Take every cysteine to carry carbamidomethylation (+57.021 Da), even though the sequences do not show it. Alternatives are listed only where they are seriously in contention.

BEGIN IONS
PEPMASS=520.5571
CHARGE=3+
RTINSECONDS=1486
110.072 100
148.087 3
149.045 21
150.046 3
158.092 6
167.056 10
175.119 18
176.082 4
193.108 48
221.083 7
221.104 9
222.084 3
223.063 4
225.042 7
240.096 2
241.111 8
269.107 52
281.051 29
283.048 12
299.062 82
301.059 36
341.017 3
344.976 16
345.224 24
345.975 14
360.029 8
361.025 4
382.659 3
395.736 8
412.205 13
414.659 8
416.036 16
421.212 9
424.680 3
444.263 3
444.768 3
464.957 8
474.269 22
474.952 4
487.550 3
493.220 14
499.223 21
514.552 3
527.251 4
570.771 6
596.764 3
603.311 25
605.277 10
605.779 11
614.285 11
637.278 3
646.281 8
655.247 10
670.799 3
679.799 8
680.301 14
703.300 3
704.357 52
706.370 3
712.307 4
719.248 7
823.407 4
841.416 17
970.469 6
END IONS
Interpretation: HMSSM[+15.9949]EHTEEGLR - 99%
PTMs: oxidation on M5 | Mass error: -0.6 ppm | Cleavages seen: 7 of 12 | Protein match: BCAS3 microtubule associated cell migration factor (BCAS3, Q9H6U6) | Residues: 847-859 | Species: Homo sapiens | Observed mass: 1558.649 Da | Stretches of unproven order: H1-M2, S3-E6, G11-L12
Fragment assignments: immonium H 110.072 | y1-NH3 158.092 | y1 175.119 | a2 241.111 | b2 269.107 | y3 345.224 | y7-H2O²⁺ 412.205 | y7²⁺ 421.212 | y4 474.269 | parent-CH4SO³⁺ 499.223 | parent-H2O³⁺ 514.552 | y5 603.311 | y11-CH4SO²⁺ 614.285 | y11-H2O²⁺ 637.278 | y11²⁺ 646.281 | b6-CH4SO 655.247 | y6 704.357 | b6 719.248 | y7-H2O 823.407 | y7 841.416

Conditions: The sample was obtained from Homo sapiens. Digested with trypsin. How were the ions fragmented? By HCD.